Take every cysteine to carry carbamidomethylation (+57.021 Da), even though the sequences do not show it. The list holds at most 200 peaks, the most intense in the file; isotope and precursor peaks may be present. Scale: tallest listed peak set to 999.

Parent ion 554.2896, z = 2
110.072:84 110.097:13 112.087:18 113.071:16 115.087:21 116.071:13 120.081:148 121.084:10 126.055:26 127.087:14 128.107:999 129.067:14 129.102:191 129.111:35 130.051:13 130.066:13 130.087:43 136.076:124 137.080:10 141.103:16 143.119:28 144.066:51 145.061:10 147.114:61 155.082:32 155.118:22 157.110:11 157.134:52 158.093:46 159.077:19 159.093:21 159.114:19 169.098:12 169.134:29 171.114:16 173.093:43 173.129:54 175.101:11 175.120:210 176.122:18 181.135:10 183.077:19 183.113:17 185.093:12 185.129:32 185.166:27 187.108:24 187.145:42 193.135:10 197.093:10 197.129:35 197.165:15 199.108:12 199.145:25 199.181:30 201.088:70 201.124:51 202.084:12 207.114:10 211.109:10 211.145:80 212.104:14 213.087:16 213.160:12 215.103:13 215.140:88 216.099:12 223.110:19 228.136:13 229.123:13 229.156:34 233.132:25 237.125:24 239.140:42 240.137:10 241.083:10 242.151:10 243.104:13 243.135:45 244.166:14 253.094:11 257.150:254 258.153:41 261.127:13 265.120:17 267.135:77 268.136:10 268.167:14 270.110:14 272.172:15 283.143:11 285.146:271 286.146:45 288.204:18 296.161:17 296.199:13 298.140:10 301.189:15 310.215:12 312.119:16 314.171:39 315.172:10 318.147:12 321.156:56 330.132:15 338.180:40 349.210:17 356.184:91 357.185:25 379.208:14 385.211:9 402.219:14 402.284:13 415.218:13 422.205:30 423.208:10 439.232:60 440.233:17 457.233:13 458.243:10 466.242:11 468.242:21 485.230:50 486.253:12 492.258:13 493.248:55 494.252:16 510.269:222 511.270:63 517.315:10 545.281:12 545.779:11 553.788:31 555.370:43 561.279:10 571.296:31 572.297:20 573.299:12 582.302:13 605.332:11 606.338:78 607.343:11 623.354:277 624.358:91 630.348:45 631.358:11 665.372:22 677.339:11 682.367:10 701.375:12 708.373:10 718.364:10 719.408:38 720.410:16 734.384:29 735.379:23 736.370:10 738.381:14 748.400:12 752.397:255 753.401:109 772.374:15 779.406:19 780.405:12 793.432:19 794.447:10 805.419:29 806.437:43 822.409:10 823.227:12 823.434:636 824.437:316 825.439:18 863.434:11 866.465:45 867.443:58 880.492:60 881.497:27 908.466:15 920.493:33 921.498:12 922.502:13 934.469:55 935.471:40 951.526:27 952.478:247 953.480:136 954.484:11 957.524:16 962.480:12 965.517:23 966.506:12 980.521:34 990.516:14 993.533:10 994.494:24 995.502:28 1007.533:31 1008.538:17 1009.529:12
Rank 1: (ac)-LEAEIATYR
Assignment confidence: fairly high, 85%
Alternative assignments: something else [very low, 15%]
Elemental formula: C49H78N12O17 | Theoretical neutral mass: 1106.5608 Da | Precursor error: +3.5 ppm | Matched intensity: 65% | Bonds covered: 8 of 8 | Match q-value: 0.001 | Protein match: Keratin, type I cytoskeletal 18 (KRT18, P05783) | Residues: 373-381 | Observed mass: 1106.565 Da | Order taken from the database: none
Assigned peaks:
- 112.09: R-NH3 immonium
- 128.11: a1
- 129.11: a1 M+1
- 136.08: Y immonium
- 137.08: Y immonium M+1
- 155.08: AT-H2O internal
- 157.11: y1-H2O
- 157.13: IA-CO internal
- 158.09: y1-NH3
- 173.09: AT internal
- 175.12: y1
- 176.12: y1 M+1
- 183.08: EA-H2O internal
- 185.13: IA internal
- 201.09: EA internal
- 215.14: EI-CO internal
- 237.13: TY-CO internal
- 243.14: EI internal
- 257.15: a2
- 258.15: a2 M+1
- 265.12: TY internal
- 267.14: b2-H2O
- 268.14: b2-H2O M+1
- 285.15: b2
- 286.15: b2 M+1
- 296.16: AEI-H2O internal
- 312.12: EAE-H2O internal
- 314.17: AEI internal
- 315.17: AEI internal M+1
- 321.16: y2-NH3
- 330.13: EAE internal
- 338.18: y2
- 356.18: b3
- 357.19: b3 M+1
- 385.21: AEIA internal
- 415.22: EIAT internal
- 422.21: y3-NH3
- 423.21: y3-NH3 M+1
- 439.23: y3
- 440.23: y3 M+1
- 457.23: a4
- 485.23: b4
- 492.26: y4-H2O
- 493.25: y4-NH3
- 494.25: y4-NH3 M+1
- 510.27: y4
- 511.27: y4 M+1
- 545.28: precursor-H2O++
- 545.78: precursor-H2O++ M+1
- 623.35: y5
- 624.36: y5 M+1
- 734.38: y6-H2O
- 752.40: y6
- 753.40: y6 M+1
- 805.42: y7-H2O
- 823.43: y7
- 824.44: y7 M+1
- 825.44: y7 M+2
- 934.47: y8-H2O
- 935.47: y8-H2O M+1
- 952.48: y8
- 953.48: y8 M+1
- 954.48: y8 M+2

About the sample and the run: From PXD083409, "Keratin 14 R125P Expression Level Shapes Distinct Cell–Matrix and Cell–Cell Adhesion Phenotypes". Taxon: Homo sapiens. The sample: material: integrin adhesion complexes from keratinocytes; time: 72 h culture; extract: DTBP-crosslinked integrin adhesion complex isolation, in-gel trypsin digestion. The proteins underwent trypsin digestion. For these measurements the instrument was Q Exactive HF.